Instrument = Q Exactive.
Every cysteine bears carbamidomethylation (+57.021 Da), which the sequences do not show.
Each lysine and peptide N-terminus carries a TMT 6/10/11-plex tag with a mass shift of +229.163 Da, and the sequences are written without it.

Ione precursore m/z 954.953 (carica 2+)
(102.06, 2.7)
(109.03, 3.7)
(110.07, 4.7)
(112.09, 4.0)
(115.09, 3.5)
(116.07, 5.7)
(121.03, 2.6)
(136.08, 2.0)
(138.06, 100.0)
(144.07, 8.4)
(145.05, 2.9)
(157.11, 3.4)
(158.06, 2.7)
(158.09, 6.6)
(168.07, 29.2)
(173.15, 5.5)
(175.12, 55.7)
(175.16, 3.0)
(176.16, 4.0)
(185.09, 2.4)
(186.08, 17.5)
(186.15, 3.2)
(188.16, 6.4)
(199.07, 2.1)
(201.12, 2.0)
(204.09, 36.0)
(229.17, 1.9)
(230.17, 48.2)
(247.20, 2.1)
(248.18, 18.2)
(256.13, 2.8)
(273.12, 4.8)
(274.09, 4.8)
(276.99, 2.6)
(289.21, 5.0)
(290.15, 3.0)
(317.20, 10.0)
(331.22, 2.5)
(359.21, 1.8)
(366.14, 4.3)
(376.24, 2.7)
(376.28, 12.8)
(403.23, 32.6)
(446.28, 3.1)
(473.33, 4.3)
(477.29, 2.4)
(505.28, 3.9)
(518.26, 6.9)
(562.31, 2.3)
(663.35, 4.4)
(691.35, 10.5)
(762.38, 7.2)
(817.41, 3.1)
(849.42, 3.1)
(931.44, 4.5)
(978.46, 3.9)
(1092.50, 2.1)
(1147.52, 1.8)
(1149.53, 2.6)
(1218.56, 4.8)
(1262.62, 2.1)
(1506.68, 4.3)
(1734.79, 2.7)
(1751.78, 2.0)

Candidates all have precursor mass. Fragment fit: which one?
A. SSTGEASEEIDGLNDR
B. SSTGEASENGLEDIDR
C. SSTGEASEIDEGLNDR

B
Matches (b and y ions) = 13 for A, 19 for B and 13 for C.

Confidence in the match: 99%
Peaks accounted for: [(102.06, "imm E"), (112.09, "imm R-NH3"), (157.11, "y1-H2O"), (158.09, "y1-NH3"), (175.12, "y1"), (230.17, "whole tag"), (273.12, "y2-NH3"), (289.21, "a1"), (290.15, "y2"), (317.20, "b1"), (376.24, "a2"), (403.23, "y3"), (477.29, "a3"), (505.28, "b3"), (518.26, "y4"), (562.31, "b4"), (663.35, "a5"), (691.35, "b5"), (762.38, "b6"), (817.41, "y7"), (849.42, "b7"), (931.44, "y8"), (978.46, "b8"), (1092.50, "b9"), (1147.52, "y10"), (1149.53, "b10"), (1218.56, "y11"), (1506.68, "b13"), (1734.79, "b15")]